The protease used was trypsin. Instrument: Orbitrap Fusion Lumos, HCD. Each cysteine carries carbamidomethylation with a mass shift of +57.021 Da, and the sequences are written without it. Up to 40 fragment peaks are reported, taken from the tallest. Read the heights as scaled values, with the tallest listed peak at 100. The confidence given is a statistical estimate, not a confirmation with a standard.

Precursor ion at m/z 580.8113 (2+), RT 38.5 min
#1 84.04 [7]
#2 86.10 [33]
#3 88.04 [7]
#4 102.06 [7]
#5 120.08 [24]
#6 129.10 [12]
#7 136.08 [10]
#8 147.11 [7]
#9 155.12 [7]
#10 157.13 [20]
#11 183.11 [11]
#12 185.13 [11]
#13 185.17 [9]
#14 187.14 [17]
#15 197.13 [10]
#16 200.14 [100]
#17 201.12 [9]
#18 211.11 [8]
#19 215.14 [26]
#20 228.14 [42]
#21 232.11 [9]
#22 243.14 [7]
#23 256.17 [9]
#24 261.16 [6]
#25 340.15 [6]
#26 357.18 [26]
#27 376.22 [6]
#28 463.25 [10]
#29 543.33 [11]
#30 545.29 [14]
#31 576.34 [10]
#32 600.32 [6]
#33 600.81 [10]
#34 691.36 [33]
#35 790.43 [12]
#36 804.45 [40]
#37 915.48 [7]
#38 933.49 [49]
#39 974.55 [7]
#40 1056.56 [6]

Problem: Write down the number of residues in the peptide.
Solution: 11 residues.

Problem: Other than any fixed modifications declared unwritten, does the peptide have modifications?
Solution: No, nothing to report.

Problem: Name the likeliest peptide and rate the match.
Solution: NLEIDLSSAAK (very high)

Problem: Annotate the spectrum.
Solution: 200.14 [a(2)], 933.49 [y(9)], 228.14 [b(2)], 804.45 [y(8)], 86.10 [L/I immonium], 691.36 [y(7)], 215.14 [internal-LE-CO], 357.18 [b(3)], 129.10 [y(1)-H2O], 463.25 [y(5)], 576.34 [y(6)], 201.12 [y(2)-NH3], 211.11 [b(2)-NH3], 243.14 [internal-LE], 147.11 [y(1)], 88.04 [D immonium], 102.06 [E immonium], 915.48 [y(9)-H2O], 84.04 [E-H2O immonium], 376.22 [y(4)], 340.15 [b(3)-NH3]

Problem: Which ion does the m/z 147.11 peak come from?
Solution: Ion: y(1). m/z: 147.11. Corresponds to the last residue (K), charge 1+.

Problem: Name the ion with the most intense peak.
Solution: m/z 200.14 is a(2): the first 2 residues (NL), charge 1+, minus CO.

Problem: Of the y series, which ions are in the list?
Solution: y1, y4, y5, y6, y7, y8 and y9.

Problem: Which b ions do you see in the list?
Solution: b2 and b3.